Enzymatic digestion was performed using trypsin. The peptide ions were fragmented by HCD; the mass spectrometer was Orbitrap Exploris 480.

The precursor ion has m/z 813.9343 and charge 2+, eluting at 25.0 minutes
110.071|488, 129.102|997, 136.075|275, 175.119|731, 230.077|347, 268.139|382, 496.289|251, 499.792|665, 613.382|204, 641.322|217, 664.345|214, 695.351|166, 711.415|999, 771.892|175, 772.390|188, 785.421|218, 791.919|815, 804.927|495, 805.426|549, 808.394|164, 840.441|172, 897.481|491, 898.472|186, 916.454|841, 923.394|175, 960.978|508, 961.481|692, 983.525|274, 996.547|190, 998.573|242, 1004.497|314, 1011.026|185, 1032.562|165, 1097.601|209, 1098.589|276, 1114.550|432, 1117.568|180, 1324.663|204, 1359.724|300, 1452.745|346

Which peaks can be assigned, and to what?
  175.119 y1
  711.415 y6
  897.481 y8
  996.547 y9
  1097.601 y10
  1359.724 y12
  268.139 b2
  916.454 b8
  1114.550 b10
  1452.745 b13
  496.289 y4-NH3
  804.927 precursor-H2O++
  805.426 precursor-NH3++
  136.075 immonium Y

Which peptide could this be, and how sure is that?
{"(-17.03)-QRVYTVGEPTPLQR": "99%"}

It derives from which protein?
threonine ammonia-lyase (Amuc_0585, B2UPE5), residues 36 to 49.

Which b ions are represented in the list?
b2, b8, b10 and b13.

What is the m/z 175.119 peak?
Identity of m/z 175.119: y1 - the last residue (R), charge 1+.